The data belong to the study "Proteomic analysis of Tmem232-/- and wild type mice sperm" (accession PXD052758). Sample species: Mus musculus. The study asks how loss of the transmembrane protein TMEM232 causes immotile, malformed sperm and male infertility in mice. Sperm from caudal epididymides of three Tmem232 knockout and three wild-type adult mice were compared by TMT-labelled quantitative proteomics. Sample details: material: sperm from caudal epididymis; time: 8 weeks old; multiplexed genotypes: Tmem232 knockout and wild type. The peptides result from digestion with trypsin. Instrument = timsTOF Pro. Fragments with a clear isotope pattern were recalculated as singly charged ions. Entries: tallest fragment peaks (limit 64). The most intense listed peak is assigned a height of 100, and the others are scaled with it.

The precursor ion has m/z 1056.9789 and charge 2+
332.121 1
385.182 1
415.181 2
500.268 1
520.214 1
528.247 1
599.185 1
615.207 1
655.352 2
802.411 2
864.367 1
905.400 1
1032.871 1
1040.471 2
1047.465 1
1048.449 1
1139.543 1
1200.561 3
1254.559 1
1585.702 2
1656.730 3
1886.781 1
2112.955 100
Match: LLDDAMEADKSDEWFATR (90%)
Modifications: none
Molecular formula: C91H137N23O33S
Theoretical neutral mass: 2111.9470 Da
Matched intensity: 80%
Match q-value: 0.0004
From protein: Glyoxalase domain-containing protein 4 (Glod4, Q9CPV4)
Species: Mus musculus
Neutral mass: 2111.943 Da
Marked peaks: 1139.543 [y9], 1585.702 [y13], 1656.730 [y14], 1886.781 [y16], 2112.955 [precursor]